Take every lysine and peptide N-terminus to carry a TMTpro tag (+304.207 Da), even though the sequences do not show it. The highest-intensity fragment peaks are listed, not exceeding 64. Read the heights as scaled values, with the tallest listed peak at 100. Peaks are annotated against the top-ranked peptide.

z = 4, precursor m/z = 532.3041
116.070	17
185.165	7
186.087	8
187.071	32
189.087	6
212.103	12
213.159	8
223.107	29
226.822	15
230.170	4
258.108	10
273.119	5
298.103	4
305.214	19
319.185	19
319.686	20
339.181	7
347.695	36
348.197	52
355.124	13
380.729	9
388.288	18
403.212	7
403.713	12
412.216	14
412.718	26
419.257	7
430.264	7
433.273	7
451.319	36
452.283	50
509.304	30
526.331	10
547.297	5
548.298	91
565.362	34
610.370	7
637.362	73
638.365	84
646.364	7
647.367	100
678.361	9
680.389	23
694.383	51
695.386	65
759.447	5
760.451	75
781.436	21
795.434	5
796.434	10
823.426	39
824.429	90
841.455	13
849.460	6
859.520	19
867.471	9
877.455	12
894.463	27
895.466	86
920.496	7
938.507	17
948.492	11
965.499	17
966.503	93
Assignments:
- y1+, 451.319
- y2+, 565.362
- y3+, 680.389
- y4+, 781.436
- b2+, 433.273
- b3+, 548.298
- b4+, 647.367
- b5+, 760.451
- b6+, 859.520
- int(SGQ), 273.119
- intact tag, 305.214
Call: GADVLVLTSGQTDNK - 0.99
Mods: only the fixed ones; Chemical formula: C79[13C]14H158N20[15N]4O31; Cleavages seen: 9 of 14; Neutral mass: 2125.187 Da; Order not fixed by the main ion series: G1-A2, L7-Q11

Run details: The enzyme used for digestion was trypsin. Instrument: Orbitrap Fusion Lumos.